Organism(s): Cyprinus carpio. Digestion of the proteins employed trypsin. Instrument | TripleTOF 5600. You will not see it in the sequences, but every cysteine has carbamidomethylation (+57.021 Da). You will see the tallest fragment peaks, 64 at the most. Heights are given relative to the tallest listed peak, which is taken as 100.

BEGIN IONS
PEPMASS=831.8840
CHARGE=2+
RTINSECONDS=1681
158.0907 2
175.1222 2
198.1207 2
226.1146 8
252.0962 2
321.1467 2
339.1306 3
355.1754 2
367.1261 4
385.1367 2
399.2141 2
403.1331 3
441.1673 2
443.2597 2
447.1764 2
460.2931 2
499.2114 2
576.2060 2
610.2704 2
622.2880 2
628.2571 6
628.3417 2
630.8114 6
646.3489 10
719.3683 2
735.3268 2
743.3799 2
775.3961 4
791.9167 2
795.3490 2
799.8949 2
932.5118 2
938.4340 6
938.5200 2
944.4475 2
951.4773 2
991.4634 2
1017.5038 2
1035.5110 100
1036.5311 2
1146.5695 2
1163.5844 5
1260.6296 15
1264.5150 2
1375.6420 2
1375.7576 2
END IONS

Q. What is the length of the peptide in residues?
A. Residues: 15.

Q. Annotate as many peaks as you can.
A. y1-17 (158.0907), y1 (175.1222), b4-18 (385.1367), y4-17 (443.2597), y4 (460.2931), b6 (628.2571), y6-18 (628.3417), y11^2+ (630.8114), y6 (646.3489), y7 (775.3961), y9-18 (1017.5038), y9 (1035.5110), y10 (1163.5844), y11 (1260.6296), y12 (1375.6420)

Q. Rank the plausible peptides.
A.
* EASDPQPYEGETALR - confident, 99%

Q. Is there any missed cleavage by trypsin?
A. No site was missed.

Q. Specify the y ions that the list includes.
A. y1, y4, y6, y7, y9, y10, y11 and y12.

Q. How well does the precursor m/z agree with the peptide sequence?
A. We calculate m/z 831.8839, so the error is +0.1 ppm.

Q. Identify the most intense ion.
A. At m/z 1035.5110: y9, corresponding to the last 9 residues (PYEGETALR), charge 1+.